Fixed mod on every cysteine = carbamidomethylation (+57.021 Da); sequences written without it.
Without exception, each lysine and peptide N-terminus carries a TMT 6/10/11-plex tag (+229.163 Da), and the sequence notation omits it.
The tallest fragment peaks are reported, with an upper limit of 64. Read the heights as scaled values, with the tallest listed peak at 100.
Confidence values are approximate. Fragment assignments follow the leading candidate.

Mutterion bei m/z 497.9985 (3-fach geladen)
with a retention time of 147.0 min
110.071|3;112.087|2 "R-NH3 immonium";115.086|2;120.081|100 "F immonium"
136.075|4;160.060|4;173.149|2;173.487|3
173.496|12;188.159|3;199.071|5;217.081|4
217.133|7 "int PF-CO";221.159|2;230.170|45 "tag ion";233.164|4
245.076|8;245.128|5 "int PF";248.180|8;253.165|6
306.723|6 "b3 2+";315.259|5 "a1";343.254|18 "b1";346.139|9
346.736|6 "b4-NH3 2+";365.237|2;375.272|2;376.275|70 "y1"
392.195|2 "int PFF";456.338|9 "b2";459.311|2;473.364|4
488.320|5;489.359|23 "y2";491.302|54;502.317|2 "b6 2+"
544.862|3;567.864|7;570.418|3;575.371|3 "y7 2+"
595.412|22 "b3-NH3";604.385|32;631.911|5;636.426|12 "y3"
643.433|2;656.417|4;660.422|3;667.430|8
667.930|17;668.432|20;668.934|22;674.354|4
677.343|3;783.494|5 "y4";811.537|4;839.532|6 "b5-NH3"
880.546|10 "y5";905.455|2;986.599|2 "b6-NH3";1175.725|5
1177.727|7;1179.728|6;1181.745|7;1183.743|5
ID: IIRPFFLK
Conf.: 0.99
Modifications: only the fixed ones; Molecular formula: C69[13C]8H124N14[15N]2O13; Share of listed intensity explained: 53%; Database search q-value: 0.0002; Neutral mass: 1490.974 Da

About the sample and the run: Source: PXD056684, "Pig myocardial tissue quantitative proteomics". Sample origin: Sus scrofa domesticus. The sample: strain: Large White; material: myocardial tissue. The proteins underwent trypsin digestion. Data were collected with HCD fragmentation on Orbitrap Fusion.